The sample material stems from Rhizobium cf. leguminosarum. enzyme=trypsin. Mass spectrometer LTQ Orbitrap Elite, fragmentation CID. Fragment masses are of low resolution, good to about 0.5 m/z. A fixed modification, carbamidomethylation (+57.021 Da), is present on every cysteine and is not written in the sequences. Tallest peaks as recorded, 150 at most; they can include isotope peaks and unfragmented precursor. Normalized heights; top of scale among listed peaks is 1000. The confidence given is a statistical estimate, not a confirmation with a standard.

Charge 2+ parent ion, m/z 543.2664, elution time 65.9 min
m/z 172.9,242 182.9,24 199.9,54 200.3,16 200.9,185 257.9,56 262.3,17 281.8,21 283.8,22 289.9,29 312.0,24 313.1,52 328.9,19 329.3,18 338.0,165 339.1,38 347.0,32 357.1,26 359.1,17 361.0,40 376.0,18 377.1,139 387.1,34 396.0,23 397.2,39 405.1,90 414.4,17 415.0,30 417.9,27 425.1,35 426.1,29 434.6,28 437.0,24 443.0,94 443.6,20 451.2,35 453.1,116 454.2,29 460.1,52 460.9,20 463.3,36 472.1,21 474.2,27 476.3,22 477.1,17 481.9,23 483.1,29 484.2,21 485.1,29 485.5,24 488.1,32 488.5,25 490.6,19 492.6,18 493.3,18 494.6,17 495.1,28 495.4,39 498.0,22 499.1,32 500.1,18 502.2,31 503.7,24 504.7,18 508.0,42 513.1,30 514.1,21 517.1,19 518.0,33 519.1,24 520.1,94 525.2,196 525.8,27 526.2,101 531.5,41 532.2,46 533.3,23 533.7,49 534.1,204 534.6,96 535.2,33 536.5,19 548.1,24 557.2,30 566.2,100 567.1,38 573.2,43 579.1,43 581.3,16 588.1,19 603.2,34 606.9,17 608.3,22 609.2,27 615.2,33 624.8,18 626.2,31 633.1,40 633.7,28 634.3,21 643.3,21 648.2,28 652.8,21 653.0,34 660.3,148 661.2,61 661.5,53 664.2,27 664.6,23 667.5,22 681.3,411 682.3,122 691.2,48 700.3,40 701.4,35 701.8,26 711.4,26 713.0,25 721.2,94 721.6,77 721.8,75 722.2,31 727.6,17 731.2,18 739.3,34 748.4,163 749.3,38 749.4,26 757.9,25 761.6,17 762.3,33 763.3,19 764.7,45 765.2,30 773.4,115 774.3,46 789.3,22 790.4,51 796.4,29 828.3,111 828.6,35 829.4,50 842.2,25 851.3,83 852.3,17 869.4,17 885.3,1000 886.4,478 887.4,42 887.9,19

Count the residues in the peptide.
The peptide has 9 residues.

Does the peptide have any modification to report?
No modification to report.

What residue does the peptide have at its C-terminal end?
R, arginine.

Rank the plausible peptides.
- SLGFDIDYR, probability 0.99

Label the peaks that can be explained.
172.9 -> a2 | 200.9 -> b2 | 257.9 -> b3 | 338.0 -> y2 | 377.1 -> a4 | 387.1 -> b4-18 | 405.1 -> b4 | 443.0 -> y7^2+ | 453.1 -> y3 | 454.2 -> y3 13C | 520.1 -> b5 | 534.1 -> precursor-18^2+ | 566.2 -> y4 | 567.1 -> y4 13C | 615.2 -> b6-18 | 633.1 -> b6 | 681.3 -> y5 | 682.3 -> y5 13C | 748.4 -> b7 | 749.3 -> b7 13C | 828.3 -> y6 | 885.3 -> y7 | 886.4 -> y7 13C